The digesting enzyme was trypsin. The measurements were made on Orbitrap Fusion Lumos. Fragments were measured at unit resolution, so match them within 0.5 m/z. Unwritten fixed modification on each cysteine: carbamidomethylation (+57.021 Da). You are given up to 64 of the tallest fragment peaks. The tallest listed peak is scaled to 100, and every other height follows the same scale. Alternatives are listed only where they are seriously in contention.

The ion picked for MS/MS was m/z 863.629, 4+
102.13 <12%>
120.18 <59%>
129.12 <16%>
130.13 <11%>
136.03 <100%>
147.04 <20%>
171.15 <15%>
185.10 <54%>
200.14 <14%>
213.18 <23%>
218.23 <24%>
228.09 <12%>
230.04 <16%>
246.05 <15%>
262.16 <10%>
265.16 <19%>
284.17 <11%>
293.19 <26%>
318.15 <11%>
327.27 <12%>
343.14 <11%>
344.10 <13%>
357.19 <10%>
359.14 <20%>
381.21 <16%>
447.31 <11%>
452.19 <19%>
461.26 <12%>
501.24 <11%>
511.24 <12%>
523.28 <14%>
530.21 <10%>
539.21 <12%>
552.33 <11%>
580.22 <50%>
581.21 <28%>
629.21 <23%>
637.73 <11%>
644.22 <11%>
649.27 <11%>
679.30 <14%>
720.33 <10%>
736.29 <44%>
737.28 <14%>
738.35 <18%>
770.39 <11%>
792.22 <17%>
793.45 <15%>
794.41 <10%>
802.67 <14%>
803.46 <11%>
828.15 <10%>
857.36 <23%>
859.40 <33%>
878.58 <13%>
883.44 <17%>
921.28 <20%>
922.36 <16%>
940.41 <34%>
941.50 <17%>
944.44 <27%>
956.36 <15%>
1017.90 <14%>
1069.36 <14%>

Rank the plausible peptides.
NDRDGAYESNGDGFGLSATYEYEGFGVGAAYAK (prob. 0.99)

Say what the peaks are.
- Imm-Y, 136.03
- Imm-F, 120.18
- y6+, 580.22
- y8+, 736.29
- y10+, 940.41
- prec-H2O++++, 859.40
- y2+, 218.23
- b6+, 629.21
- y1+, 147.04
- b8+, 921.28
- y4+, 452.19
- b7+, 792.22
- y10+ isotope, 941.50
- y9+, 883.44
- y3+, 381.21
- b2+, 230.04
- y8+ isotope, 737.28
- y7+, 679.30
- y5+, 523.28
- b17++, 878.58
- b8++, 461.26
- b4+, 501.24
- y5++, 262.16
- a5+, 530.21

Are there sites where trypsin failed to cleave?
Total missed: 1 (after R3).

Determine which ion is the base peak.
You are looking at Imm-Y at m/z 136.03, which corresponds to the immonium ion of tyrosine.

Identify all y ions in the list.
y1, y2, y3, y4, y5, y6, y7, y8, y9 and y10.